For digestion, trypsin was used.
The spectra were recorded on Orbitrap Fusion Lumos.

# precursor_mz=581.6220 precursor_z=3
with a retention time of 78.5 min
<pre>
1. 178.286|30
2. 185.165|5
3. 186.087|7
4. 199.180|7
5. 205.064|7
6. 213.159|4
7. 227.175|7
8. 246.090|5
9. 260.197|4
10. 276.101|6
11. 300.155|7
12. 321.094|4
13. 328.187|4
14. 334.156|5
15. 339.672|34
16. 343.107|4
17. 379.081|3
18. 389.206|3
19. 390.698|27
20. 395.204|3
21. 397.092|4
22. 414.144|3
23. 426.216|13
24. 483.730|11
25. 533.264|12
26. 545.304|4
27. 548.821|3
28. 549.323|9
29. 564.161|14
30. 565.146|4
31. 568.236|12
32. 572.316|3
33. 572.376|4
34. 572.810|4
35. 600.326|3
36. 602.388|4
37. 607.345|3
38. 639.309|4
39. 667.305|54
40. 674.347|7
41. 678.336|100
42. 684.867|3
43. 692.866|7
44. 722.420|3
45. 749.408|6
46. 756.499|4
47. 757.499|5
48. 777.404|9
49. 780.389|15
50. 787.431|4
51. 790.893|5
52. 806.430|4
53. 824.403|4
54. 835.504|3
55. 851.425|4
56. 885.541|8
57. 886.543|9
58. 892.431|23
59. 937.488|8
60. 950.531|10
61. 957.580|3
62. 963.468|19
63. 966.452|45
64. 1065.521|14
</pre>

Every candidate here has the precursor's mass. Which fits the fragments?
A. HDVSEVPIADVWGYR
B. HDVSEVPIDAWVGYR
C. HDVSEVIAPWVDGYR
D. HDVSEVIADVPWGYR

Result: D, HDVSEVIADVPWGYR.

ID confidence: almost certain
What each peak is: 185.165 (VI-CO internal); 213.159 (VI internal); 300.155 (IAD internal); 334.156 (b6++); 339.672 (y5++); 389.206 (y6++); 390.698 (b7++); 395.204 (y3); 426.216 (b8++); 483.730 (b9++); 533.264 (b10++); 568.236 (b5); 639.309 (a6); 667.305 (b6); 678.336 (y5); 777.404 (y6); 780.389 (b7); 851.425 (b8); 892.431 (y7); 963.468 (y8); 966.452 (b9); 1065.521 (b10)